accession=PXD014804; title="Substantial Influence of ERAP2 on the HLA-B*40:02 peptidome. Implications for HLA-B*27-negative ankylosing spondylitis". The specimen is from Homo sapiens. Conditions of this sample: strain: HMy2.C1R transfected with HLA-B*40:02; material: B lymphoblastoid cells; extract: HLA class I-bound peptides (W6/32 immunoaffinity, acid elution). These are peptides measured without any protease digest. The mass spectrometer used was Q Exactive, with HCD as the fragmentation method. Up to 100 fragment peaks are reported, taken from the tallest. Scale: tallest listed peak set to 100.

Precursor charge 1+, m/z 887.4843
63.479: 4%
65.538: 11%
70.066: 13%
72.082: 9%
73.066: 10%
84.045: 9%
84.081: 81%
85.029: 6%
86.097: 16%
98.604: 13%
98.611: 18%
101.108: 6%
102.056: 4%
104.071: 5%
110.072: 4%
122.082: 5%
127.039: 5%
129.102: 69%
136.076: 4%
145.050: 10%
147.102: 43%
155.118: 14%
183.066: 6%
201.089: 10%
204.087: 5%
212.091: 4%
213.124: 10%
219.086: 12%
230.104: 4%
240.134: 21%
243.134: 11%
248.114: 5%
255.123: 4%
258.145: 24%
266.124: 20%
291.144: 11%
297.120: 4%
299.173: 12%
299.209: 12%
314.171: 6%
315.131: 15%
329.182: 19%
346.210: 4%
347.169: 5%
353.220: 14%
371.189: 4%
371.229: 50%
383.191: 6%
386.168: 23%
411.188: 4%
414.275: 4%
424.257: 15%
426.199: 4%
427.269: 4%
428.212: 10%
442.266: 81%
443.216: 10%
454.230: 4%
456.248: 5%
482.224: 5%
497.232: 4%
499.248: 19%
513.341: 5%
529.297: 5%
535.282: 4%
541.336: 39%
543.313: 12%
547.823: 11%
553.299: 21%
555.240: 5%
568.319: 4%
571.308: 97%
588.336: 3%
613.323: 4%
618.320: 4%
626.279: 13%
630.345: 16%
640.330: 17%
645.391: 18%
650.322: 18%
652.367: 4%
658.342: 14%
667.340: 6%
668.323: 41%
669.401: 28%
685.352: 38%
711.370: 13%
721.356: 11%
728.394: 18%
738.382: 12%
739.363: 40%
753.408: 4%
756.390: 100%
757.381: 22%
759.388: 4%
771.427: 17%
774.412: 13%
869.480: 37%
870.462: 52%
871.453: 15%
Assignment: KEIAENAL
How sure: 99%
Molecular formula: C38H66N10O14; Monoisotopic mass: 886.4760 Da; Matched intensity: 56%; Cleavages seen: 7 of 7; Source protein: Heterogeneous nuclear ribonucleoprotein H3 (HNRNPH3, P31942); Location: 67-74; Organism: Homo sapiens
Identified fragments: 84.045 = E-H2O immonium; 84.081 = K-NH3 immonium; 86.097 = L/I immonium; 101.108 = a1; 102.056 = E immonium; 201.089 = int(AE); 243.134 = int(EI); 258.145 = b2; 297.120 = int(AEN-H2O); 299.173 = y3-H2O; 314.171 = int(EIA); 315.131 = int(AEN); 371.229 = b3; 386.168 = int(AENA); 414.275 = a4; 424.257 = b4-H2O; 428.212 = y4-H2O; 442.266 = b4; 443.216 = int(EIAE); 499.248 = y5-H2O; 543.313 = a5; 553.299 = b5-H2O; 571.308 = b5; 613.323 = y6-NH3; 630.345 = y6; 667.340 = b6-H2O; 668.323 = b6-NH3; 685.352 = b6; 728.394 = a7; 738.382 = b7-H2O; 739.363 = b7-NH3; 756.390 = b7; 759.388 = y7; 869.480 = precursor-H2O; 870.462 = precursor-NH3